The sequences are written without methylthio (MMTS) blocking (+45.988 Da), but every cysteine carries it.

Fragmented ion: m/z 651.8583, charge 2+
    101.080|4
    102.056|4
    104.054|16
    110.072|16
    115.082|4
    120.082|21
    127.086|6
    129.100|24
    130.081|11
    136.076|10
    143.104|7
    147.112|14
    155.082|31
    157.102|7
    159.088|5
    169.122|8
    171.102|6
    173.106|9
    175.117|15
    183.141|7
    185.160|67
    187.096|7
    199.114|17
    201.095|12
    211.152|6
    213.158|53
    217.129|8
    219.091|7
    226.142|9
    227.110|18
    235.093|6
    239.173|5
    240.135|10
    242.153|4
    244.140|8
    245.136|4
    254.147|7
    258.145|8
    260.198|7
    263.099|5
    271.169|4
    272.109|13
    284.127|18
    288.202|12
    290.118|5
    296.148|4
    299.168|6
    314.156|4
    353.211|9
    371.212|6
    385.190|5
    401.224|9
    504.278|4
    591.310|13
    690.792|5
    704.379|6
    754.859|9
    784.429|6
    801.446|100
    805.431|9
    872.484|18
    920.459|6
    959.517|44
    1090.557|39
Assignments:
Imm-E: 102.06
Imm-M: 104.05
y1: 175.12
b2: 213.16
y2: 288.20
internal MSA: 290.12
y7++: 401.22
y4: 504.28
y5: 591.31
y7: 801.45
y8: 872.48
y9: 959.52
y10: 1090.56
Sequence: VLMSAPLSSELR (almost certain)
PTMs: none
Formula: C56H99N15O18S
Monoisotopic mass: 1301.7013 Da
Precursor mass error: +0.6 ppm
Backbone bonds with an ion: 8 of 11
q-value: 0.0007
Precursor neutral mass: 1301.702 Da
Order not shown by the fragments: V1-L2, P6-L7, S9-E10

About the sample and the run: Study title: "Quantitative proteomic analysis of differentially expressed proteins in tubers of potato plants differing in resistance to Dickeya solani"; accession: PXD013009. The sample was obtained from Solanum tuberosum. Lyophilized tuber tissue solubilized in ammonium bicarbonate/SDS, acetone precipitated, Lys-C and trypsin digested; nanoACQUITY BEH C18 nano-LC (5-35% acetonitrile, 180 min) coupled to Q Exactive, data-dependent MS/MS. Experimental condition: material: tuber tissue. Digest: trypsin. Source instrument: Q Exactive.